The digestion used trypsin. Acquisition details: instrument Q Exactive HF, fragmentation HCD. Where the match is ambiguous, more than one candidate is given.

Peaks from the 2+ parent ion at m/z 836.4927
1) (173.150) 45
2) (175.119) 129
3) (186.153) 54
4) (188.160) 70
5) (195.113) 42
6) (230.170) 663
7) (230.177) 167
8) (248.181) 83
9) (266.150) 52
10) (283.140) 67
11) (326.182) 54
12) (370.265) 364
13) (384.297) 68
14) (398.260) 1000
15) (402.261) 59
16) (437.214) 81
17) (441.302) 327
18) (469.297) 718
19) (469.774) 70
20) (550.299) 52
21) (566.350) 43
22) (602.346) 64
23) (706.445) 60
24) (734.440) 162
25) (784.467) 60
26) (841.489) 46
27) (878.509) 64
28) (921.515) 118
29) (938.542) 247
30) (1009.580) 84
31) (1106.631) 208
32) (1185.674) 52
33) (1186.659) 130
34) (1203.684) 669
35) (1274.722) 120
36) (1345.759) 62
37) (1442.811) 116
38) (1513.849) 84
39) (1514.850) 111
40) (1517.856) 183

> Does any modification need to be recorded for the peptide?
Modified: yes (a TMT 6/10/11-plex tag on the N-terminus).

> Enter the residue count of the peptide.
A total of 15 residues.

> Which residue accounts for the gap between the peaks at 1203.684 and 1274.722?
For a gap of 71.038, the match is alanine (A), with residue mass 71.037.

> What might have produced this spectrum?
#1 [TMT6plex]-PAAPPAPGPGQLTLR 0.99

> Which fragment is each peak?
398.260 = b2+; 469.297 = b3+; 1203.684 = y12+; 230.170 = tag ion; 370.265 = a2+; 441.302 = a3+; 938.542 = y9+; 1106.631 = y11+; 734.440 = b6+; 1186.659 = y12-NH3+; 175.119 = y1+; 1274.722 = y13+; 921.515 = y9-NH3+; 1009.580 = y10+; 437.214 = PGPGQ internal; 469.774 = y9++; 283.140 = PGQ internal; 602.346 = y12++; 1345.759 = y14+; 706.445 = a6+; 784.467 = y7+; 266.150 = APP internal; 550.299 = PGPGQL internal; 1185.674 = y12-H2O+; 841.489 = y8+; 566.350 = b4+; 195.113 = PP internal

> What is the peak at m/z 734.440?
m/z 734.440 is b6+: the first 6 residues (PAAPPA), charge 1+.

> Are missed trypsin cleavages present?
None.